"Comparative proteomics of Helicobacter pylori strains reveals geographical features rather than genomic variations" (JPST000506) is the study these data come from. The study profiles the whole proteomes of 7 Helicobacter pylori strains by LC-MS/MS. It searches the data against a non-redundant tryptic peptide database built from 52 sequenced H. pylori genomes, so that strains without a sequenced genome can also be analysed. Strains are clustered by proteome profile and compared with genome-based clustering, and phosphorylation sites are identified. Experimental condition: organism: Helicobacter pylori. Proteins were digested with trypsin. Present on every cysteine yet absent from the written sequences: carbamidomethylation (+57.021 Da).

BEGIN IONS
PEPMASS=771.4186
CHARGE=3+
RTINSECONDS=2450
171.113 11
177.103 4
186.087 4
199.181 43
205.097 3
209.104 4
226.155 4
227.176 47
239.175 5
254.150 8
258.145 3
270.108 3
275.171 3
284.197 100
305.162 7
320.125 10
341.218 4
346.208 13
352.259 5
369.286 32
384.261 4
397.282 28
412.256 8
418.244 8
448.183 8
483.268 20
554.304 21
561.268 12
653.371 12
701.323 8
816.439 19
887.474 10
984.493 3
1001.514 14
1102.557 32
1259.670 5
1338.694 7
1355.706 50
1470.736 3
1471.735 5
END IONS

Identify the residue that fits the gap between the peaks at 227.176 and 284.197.
The two peaks differ by 57.021; this matches glycine (G), residue mass 57.021.

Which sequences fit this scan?
1. ILGILGAGFDPGVTNAYVAHAQK 0.99

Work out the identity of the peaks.
- 171.113: int LG
- 177.103: int GF-CO
- 186.087: int NA
- 199.181: a2
- 205.097: int GF
- 209.104: int AH
- 227.176: b2
- 254.150: int PGV
- 258.145: y2-NH3
- 270.108: int DPG
- 275.171: y2
- 284.197: b3
- 320.125: int GFD
- 341.218: int GILG
- 346.208: y3
- 369.286: a4
- 397.282: b4
- 483.268: y4
- 554.304: y5
- 653.371: y6
- 816.439: y7
- 887.474: y8
- 984.493: y9-NH3
- 1001.514: y9
- 1102.557: y10
- 1338.694: y13-NH3
- 1355.706: y13
- 1470.736: y14
- 1471.735: y14 M+1

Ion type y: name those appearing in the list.
y2, y3, y4, y5, y6, y7, y8, y9, y10, y13 and y14.